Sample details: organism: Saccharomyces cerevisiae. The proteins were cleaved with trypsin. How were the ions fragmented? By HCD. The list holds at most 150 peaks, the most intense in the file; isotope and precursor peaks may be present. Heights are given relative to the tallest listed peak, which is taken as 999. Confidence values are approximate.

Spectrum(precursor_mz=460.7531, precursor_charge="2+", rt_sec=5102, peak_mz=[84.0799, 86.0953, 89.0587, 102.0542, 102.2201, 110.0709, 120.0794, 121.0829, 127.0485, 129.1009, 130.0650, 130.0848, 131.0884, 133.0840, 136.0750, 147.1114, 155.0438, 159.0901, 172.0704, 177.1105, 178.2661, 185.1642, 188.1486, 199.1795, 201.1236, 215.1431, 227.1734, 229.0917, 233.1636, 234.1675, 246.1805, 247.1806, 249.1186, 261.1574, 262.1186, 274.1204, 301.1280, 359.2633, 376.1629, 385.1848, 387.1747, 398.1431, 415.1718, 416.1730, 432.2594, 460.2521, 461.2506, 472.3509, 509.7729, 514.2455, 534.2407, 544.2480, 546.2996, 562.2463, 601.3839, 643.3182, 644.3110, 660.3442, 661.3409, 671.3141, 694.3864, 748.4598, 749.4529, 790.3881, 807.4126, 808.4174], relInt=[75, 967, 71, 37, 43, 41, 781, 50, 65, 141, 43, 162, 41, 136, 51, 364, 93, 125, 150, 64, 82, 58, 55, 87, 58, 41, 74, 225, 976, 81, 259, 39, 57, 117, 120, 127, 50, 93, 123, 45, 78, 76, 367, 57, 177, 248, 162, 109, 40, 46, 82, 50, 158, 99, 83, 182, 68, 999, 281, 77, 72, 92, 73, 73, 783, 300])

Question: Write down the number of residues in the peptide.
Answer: Peptide length = 7 residues.

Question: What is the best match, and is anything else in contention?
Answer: LFNNWVK
Reliability: confident
Other candidates: none

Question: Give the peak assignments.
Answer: y5 = 660.34, a2 = 233.16, imm(L/I) = 86.10, y6 = 807.41, imm(F) = 120.08, int. NNW = 415.17, y1 = 147.11, y6 iso1 = 808.42, y2 = 246.18, int. NN = 229.09, y5-NH3 = 643.32, y3 = 432.26, y1-NH3 = 130.08, y4 = 546.30, y1-H2O = 129.10, imm(W) = 159.09, int. FNN = 376.16, int. FN = 262.12, b2 = 261.16, a2 iso1 = 234.17, imm(K-NH3) = 84.08, y6-NH3 = 790.39, int. NNW iso1 = 416.17, int. NW = 301.13, imm(F) iso1 = 121.08, y1-NH3 iso1 = 131.09

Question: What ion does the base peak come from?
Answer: The ion y5 accounts for m/z 660.3442: the last 5 residues (NNWVK), charge 1+.

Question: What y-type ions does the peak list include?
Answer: y1, y2, y3, y4, y5 and y6.